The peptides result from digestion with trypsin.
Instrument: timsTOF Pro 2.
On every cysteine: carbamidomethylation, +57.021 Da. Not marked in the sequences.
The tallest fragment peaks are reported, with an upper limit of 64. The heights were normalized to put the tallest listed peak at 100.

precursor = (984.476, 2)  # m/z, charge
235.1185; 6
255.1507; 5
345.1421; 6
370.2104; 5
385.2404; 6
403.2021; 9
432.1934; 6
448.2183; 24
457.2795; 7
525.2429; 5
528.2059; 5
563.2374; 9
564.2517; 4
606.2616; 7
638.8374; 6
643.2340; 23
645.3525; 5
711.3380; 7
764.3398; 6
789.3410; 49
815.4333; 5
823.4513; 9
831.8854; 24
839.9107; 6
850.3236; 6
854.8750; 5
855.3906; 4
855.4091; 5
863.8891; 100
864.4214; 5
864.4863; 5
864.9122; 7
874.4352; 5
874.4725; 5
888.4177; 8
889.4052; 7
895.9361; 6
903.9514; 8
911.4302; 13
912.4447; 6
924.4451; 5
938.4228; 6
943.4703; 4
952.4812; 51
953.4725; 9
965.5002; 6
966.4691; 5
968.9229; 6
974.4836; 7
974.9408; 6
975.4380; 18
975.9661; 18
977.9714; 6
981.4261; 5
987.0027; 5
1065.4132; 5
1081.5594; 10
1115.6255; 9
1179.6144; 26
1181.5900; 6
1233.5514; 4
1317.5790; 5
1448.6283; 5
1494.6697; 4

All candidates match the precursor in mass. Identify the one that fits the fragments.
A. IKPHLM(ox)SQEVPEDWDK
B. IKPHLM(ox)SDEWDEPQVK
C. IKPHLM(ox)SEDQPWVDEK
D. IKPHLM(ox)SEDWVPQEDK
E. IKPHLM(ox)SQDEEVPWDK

A, i.e. IKPHLM(ox)SQEVPEDWDK.

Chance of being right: 99%
Peak assignments: 448.2183 y3; 563.2374 y4; 789.3410 y6; 888.4177 y7; 863.8891 y14²⁺; 823.4513 b7; 1179.6144 b10; 638.8374 b11²⁺; 911.4302 b15²⁺; 564.2517 y9-H2O²⁺; 831.8854 y14-CH4SO²⁺; 854.8750 y14-H2O²⁺; 1115.6255 b10-CH4SO; 952.4812 precursor-CH4SO²⁺; 975.9661 precursor-NH3²⁺; 235.1185 PH internal; 345.1421 SQE internal; 528.2059 PEDW internal; 643.2340 PEDWD internal